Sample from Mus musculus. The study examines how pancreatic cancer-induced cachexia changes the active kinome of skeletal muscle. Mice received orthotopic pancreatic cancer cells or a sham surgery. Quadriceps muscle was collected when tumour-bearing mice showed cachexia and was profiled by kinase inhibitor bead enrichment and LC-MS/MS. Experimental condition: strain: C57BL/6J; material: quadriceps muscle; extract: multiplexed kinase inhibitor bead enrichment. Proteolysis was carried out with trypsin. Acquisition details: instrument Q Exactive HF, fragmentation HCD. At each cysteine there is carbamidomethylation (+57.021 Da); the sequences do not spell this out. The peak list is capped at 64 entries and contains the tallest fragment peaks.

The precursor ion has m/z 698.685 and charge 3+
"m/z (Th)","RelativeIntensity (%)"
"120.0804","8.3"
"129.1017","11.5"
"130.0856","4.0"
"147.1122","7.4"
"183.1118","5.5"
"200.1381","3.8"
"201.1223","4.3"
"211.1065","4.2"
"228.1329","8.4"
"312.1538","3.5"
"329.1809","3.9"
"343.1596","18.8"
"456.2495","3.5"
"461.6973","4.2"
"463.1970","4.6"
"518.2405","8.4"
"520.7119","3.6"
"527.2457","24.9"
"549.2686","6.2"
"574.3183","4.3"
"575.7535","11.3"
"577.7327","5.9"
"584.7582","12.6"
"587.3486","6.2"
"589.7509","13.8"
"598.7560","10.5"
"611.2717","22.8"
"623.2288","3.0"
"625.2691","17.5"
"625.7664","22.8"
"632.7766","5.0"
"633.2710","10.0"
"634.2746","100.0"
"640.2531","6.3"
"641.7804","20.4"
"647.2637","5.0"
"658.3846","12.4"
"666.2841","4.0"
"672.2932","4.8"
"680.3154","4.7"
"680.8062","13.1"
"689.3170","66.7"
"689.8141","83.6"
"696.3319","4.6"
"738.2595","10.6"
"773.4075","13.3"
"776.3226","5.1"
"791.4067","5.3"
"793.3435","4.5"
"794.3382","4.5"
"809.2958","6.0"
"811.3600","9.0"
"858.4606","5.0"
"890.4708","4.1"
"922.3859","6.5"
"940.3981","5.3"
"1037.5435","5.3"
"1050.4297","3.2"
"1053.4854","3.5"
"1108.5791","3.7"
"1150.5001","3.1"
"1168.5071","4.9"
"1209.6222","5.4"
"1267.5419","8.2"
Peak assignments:
147.1122: y1 +K
549.2686: y5
791.4067: y7 +NK
890.4708: y8 +V
1037.5435: y9 +F
1108.5791: y10 +A
1209.6222: y11 +T
329.1809: b3 +QSL
129.1017: y1-H2O
130.0856: y1-NH3
312.1538: b3-NH3
120.0804: F immonium
Match: QSLAEEQVTAFVNKPSMSK
Estimated confidence: 90%
Mods: none | Formula: C90H148N24O31S | Share of listed intensity explained: 9% | Backbone bonds with an ion: 8 of 18 | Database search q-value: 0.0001 | Species: Mus musculus | Measured neutral mass: 2093.033 Da